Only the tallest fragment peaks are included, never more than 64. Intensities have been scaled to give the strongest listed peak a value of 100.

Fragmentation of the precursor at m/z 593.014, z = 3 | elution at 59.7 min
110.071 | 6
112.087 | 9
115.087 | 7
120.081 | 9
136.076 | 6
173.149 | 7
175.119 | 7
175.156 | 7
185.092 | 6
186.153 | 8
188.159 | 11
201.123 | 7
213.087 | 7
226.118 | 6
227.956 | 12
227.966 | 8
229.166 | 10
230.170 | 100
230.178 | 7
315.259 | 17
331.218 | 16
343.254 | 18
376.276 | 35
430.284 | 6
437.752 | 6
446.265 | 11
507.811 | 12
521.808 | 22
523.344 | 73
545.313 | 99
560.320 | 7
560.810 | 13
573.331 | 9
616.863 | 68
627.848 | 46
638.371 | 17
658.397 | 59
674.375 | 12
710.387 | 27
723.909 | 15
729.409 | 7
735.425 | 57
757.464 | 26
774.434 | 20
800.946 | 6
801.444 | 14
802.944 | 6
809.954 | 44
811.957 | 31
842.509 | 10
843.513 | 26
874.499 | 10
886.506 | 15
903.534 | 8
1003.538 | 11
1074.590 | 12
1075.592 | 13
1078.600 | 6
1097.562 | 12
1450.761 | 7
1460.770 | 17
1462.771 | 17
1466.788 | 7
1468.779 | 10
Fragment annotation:
- 376.28: y1
- 523.34: y2
- 638.37: y3
- 735.43: y4
- 446.27: y5²⁺
- 560.32: y7²⁺
- 616.86: y8²⁺
- 674.38: y9²⁺
- 723.91: y10²⁺
- 331.22: b1
- 430.28: b2
- 545.31: b3
- 658.40: b4
- 757.46: b5
- 886.51: b6
- 521.81: b7²⁺
- 627.85: b9²⁺
- 874.50: y5-NH3
- 437.75: y5-NH3²⁺
- 1003.54: y6-NH3
- 185.09: internal PD-CO
- 213.09: internal PD
- 112.09: imm R-NH3
- 120.08: imm F
- 230.17: cleaved tag
Sequence: (tmt)-TVDIVERPDFK(tmt), firm
Explained intensity: 61%; Cleavages seen: 10 of 10; Residues the ladder does not order: none

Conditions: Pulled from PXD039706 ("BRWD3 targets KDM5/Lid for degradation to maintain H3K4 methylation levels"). Taxon: Drosophila melanogaster. The sample: material: embryos; time: 18-24 h after egg laying; extract: anti-HA immunoprecipitation; mixed conditions: BRWD3-HA IP and Oregon-R control IP, 3 replicates each. Digestion enzyme: trypsin. The peptide ions were fragmented by HCD; the mass spectrometer was Orbitrap Fusion.